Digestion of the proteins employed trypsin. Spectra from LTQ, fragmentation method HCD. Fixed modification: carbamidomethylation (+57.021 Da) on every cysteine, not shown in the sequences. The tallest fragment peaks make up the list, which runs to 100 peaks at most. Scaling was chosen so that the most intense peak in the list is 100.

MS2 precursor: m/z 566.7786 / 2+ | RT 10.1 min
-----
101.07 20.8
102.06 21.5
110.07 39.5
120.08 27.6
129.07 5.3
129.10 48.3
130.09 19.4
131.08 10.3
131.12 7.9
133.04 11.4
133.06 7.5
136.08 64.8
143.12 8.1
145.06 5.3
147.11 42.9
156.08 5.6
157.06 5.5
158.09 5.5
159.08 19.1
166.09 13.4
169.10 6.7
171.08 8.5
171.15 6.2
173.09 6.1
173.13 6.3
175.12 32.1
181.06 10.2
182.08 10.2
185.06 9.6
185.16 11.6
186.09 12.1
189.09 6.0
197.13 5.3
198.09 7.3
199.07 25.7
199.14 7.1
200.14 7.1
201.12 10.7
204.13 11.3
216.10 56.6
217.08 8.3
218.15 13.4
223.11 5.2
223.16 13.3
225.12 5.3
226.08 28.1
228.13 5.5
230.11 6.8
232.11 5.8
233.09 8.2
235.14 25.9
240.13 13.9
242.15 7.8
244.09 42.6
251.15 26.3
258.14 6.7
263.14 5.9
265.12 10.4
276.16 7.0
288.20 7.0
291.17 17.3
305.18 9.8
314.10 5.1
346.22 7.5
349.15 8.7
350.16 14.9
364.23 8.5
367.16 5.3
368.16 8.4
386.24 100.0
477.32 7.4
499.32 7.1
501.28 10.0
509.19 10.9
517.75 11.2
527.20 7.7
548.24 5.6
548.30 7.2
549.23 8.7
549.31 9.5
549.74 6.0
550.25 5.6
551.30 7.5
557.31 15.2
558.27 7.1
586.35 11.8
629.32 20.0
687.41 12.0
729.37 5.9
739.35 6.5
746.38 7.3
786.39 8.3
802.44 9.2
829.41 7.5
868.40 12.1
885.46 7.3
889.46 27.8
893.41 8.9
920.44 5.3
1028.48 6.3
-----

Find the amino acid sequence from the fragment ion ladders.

The precursor, m/z 566.7786 with charge state 2+, has neutral mass 1131.543 Da.

Reading from the C-terminal end, the y series starts at water plus a proton (19.018):
y1 147.11: +128.09 = K
y2 218.15: +71.04 = A
y4 386.24: +168.09 = perhaps A + P (order unknown)
y5 499.32: +113.08 = L/I
y6 586.35: +87.03 = S
y7 687.41: +101.06 = T
y8 802.44: +115.03 = D
y9 889.46: +87.02 = S
The last y ion falls 243.09 short of MH+, which corresponds to perhaps D + Q, or E + N, or G + W (order unknown)

Sequence with mass gaps: [243.09]SDTSL[168.09]AK. I and L are not distinguished.

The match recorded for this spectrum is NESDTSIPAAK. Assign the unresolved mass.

243.09 = NE (calculated 243.086)
168.09 = PA (calculated 168.090)
Its calculated mass is 1131.541 Da, and the precursor gives 1131.543.

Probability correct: 99%
Fragment matches:
102.06: E immonium
129.10: y1-H2O
130.09: y1-NH3
147.11: y1
200.14: y2-H2O
201.12: y2-NH3
216.10: a2
218.15: y2
226.08: b2-H2O
240.13: int. PAA
244.09: b2
314.10: b3-NH3
386.24: y4
499.32: y5
558.27: precursor-NH3++
586.35: y6
687.41: y7
802.44: y8
889.46: y9